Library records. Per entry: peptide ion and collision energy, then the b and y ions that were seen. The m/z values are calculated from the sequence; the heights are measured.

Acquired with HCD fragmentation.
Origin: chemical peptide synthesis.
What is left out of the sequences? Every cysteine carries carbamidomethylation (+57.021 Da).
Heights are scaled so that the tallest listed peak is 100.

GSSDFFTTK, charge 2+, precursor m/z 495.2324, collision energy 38
[145.061, 50] b2
[147.113, 55] y1
[248.160, 88] y2
[322.176, 2] y5++
[347.120, 3] b4
[349.208, 100] y3
[496.277, 76] y4
[643.345, 68] y5
[758.372, 38] y6
[845.404, 31] y7

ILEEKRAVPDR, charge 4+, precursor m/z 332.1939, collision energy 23
[175.119, 4] y1
[194.103, 4] y3++
[227.175, 1] b2
[243.637, 1] y4++
[281.172, 1] y7+++
[290.146, 3] y2
[313.859, 1] b8+++
[324.186, 1] y8+++
[356.218, 1] b3
[357.206, 1] y6++
[367.200, 3] y9+++
[387.199, 13] y3
[404.895, 100] y10+++
[420.751, 1] b7++
[421.254, 5] y7++
[470.285, 1] b8++
[485.775, 21] y8++
[550.296, 24] y9++
[557.304, 1] y5
[713.405, 1] y6

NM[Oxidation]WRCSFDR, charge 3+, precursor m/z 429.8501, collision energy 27
[175.119, 16] y1
[219.111, 2] y3++
[262.086, 9] b2
[262.627, 1] y4++
[290.146, 10] y2
[302.637, 1] b4++
[342.642, 2] y5++
[420.693, 35] y6++
[426.168, 1] b6++
[437.214, 15] y3
[513.732, 100] y7++
[524.246, 10] y4
[587.250, 20] y8++
[604.266, 2] b4
[684.277, 6] y5